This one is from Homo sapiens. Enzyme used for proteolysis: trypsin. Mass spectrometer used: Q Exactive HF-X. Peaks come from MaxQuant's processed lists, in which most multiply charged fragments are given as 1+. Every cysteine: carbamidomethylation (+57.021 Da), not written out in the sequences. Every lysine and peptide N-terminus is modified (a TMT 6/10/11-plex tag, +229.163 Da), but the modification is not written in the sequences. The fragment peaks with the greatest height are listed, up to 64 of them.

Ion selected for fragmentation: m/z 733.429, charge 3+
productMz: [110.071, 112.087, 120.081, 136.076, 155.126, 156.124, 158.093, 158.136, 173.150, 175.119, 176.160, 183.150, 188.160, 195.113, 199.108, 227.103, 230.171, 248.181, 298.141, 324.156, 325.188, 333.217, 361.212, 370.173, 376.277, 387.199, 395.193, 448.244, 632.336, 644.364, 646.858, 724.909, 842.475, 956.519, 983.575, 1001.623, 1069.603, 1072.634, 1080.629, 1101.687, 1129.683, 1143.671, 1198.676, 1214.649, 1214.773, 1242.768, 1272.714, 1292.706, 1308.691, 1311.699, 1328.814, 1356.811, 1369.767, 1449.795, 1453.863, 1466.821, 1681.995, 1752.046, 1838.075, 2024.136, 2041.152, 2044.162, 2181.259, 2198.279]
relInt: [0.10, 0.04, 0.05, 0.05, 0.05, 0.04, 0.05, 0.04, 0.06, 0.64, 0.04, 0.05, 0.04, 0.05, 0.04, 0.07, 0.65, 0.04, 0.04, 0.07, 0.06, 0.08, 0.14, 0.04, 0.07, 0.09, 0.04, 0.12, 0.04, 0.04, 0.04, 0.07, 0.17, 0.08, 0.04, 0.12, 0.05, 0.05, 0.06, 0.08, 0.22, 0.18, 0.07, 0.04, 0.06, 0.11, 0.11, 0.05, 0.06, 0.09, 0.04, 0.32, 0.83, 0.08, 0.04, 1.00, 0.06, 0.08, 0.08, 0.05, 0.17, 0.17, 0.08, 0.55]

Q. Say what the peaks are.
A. 112.087 (imm R-NH3), 158.093 (y1-NH3), 175.119 (y1), 230.171 (whole tag), 325.188 (internal-LNP), 333.217 (a1), 361.212 (b1), 387.199 (y3-H2O), 448.244 (b2), 632.336 (y5), 644.364 (b4), 842.475 (y7), 956.519 (y8), 1001.623 (b5), 1069.603 (y9), 1101.687 (a6), 1129.683 (b6), 1214.773 (a7), 1242.768 (b7), 1328.814 (a8), 1356.811 (b8), 1453.863 (b9), 1838.075 (y14), 2198.279 (parent)

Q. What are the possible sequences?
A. MSPVKQLNPINLTER - 99%

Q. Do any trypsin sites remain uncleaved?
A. Yes: after K5 (1 in all).

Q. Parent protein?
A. RNA 3'-terminal phosphate cyclase (RTCA, O00442), residues 172 to 186.

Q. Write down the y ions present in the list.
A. y1, y5, y7, y8, y9 and y14.